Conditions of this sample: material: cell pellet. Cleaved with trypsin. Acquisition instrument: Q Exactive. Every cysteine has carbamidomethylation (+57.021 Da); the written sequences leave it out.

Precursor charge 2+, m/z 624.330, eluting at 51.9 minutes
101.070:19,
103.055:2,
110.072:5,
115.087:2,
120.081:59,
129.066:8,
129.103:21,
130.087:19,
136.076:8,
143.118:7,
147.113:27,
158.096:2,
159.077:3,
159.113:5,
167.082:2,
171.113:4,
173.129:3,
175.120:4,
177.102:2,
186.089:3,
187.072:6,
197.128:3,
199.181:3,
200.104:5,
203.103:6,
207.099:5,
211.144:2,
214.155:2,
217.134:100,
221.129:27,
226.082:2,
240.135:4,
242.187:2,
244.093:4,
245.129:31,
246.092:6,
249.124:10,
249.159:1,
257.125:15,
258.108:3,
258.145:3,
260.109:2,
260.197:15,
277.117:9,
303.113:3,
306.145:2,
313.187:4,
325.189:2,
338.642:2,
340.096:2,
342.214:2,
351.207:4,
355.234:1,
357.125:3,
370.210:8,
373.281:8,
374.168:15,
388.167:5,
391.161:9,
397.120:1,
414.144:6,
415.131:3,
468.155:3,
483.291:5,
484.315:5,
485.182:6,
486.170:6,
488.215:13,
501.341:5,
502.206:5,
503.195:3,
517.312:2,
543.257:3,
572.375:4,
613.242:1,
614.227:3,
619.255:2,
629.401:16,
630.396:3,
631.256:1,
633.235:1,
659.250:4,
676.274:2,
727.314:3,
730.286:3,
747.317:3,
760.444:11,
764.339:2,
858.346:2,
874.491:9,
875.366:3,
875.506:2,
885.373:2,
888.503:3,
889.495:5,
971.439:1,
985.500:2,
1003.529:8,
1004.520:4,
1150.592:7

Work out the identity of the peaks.
147.113 -> y1 +K, 260.197 -> y2 +L, 373.281 -> y3 +L, 501.341 -> y4 +Q, 572.375 -> y5 +A, 629.401 -> y6 +G, 760.444 -> y7 +M, 874.491 -> y8 +N, 1003.529 -> y9 +E, 1150.592 -> y10 +F, 245.129 -> b2 +PF, 374.168 -> b3 +E, 488.215 -> b4 +N, 619.255 -> b5 +M, 676.274 -> b6 +G, 747.317 -> b7 +A, 875.366 -> b8 +Q, 129.103 -> y1-H2O, 130.087 -> y1-NH3, 242.187 -> y2-H2O, 484.315 -> y4-NH3, 659.250 -> b6-NH3, 730.286 -> b7-NH3, 858.346 -> b8-NH3, 971.439 -> b9-NH3, 217.134 -> a2, 129.066 -> internal-GA, 200.104 -> internal-AQ, 226.082 -> internal-EN-H2O, 244.093 -> internal-EN, 246.092 -> internal-NM, 249.124 -> internal-FE-CO, 257.125 -> internal-GAQ, 260.109 -> internal-MGA, 277.117 -> internal-FE, 303.113 -> internal-NMG, 313.187 -> internal-AQL, 355.234 -> internal-QLL, 370.210 -> internal-GAQL, 388.167 -> internal-MGAQ, 391.161 -> internal-FEN, 101.070 -> immonium Q, 120.081 -> immonium F

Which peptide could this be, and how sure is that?
PFENMGAQLLK
Certainty: 99%